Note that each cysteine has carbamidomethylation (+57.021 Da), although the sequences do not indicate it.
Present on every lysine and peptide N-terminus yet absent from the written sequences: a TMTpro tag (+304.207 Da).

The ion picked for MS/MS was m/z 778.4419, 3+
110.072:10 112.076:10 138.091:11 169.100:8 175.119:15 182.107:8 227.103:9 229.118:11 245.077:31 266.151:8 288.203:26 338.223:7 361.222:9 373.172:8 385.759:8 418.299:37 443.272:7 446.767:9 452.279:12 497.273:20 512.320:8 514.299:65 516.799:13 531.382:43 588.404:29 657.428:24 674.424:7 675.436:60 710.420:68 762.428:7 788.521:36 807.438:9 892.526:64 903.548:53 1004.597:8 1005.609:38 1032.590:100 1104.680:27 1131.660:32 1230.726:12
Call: LLGSLDEVVLLS[Phospho]PVPELR (prob. 0.99)
Theoretical neutral mass: 2332.2980 Da; Matched intensity: 85%; Bonds covered: 13 of 17; Species: Homo sapiens; Stretches of unproven order: L10-S12, P13-V14, P15-E16
Assignments: 1032.590: b7, 710.420: y6, 514.299: y4, 892.526: y8-H3PO4, 675.436: b4, 903.548: b6, 531.382: b2, 1005.609: y9-H3PO4, 418.299: b1, 788.521: b5, 1131.660: b8, 245.077: internal DE, 588.404: b3, 1104.680: y10-H3PO4, 288.203: y2, 657.428: b4-H2O, 497.273: y4-NH3, 175.119: y1, 1230.726: b9, 229.118: internal LD, 446.767: y8-H3PO4++, 227.103: internal PE, 373.172: internal GSLD, 1004.597: a7

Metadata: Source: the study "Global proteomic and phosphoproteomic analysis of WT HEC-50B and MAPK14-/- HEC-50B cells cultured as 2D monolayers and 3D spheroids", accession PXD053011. The sample was obtained from Homo sapiens. Sample details: strain: HEC-50B; material: cells; time: 12 days culture; extract: phosphopeptides (Fe-NTA enrichment); mixed conditions: wild type and MAPK14 knockout, 2D monolayer and 3D spheroid; fraction: 4. Proteins were proteolysed with trypsin. Spectra were recorded on Orbitrap Exploris 480 using HCD fragmentation.